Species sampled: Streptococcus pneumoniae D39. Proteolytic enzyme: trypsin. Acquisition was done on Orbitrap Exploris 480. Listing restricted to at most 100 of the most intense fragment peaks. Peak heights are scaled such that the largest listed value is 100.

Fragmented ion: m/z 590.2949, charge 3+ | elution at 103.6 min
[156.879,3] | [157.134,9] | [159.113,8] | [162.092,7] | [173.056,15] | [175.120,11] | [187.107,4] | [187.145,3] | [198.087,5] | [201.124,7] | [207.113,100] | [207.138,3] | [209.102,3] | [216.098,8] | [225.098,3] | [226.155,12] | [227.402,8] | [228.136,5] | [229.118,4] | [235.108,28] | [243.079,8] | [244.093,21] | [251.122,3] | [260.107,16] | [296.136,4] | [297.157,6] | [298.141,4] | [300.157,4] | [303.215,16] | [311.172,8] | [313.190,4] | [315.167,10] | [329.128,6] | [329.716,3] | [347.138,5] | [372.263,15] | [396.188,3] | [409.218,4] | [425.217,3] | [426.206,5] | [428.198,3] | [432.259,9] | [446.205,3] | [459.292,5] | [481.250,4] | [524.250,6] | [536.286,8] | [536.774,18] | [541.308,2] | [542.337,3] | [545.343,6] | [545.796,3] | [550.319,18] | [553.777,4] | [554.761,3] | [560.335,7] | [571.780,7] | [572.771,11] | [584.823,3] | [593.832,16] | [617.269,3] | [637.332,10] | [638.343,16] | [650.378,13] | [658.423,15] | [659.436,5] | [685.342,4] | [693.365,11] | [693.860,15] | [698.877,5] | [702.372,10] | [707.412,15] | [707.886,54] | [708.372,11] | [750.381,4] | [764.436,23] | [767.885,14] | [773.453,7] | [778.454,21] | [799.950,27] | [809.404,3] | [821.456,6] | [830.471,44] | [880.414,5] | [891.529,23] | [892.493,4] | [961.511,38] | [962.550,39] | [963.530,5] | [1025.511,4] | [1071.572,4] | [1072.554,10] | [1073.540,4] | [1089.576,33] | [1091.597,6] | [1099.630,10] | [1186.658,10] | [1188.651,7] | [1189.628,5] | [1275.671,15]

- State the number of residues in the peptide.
  It has 15 residues.

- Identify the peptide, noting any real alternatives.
  SFMQSVQMGDLLEKR
Reliability: 99%

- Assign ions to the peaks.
  y1 (175.120), y2 (303.215), y3 (432.259), y4 (545.343), y5 (658.423), y5++ (329.716), y6 (773.453), y7 (830.471), y8 (961.511), y9 (1089.576), y10 (1188.651), y11 (1275.671), y11++ (638.343), y12++ (702.372), y13++ (767.885), b2 (235.108), y9-H2O (1071.572), y9-NH3 (1072.554), y9-H2O++ (536.286), y9-NH3++ (536.774), y12-H2O++ (693.365), y12-NH3++ (693.860), a2 (207.113), int. SV-CO (159.113), int. GD (173.056), int. SV (187.107), int. QS-H2O (198.087), int. DL-CO (201.124), int. QS (216.098), int. VQ (228.136), int. DL (229.118), int. MQ (260.107), int. QSV-H2O (297.157), int. QSV (315.167), int. MQS-H2O (329.128), int. MQS (347.138), int. MQSV (446.205)

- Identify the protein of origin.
  Aminoacyltransferase FemA (fibB, A0A0H2ZM89), residues 22 to 36.

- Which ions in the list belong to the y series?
  y1, y2, y3, y4, y5, y6, y7, y8, y9, y10, y11, y12 and y13.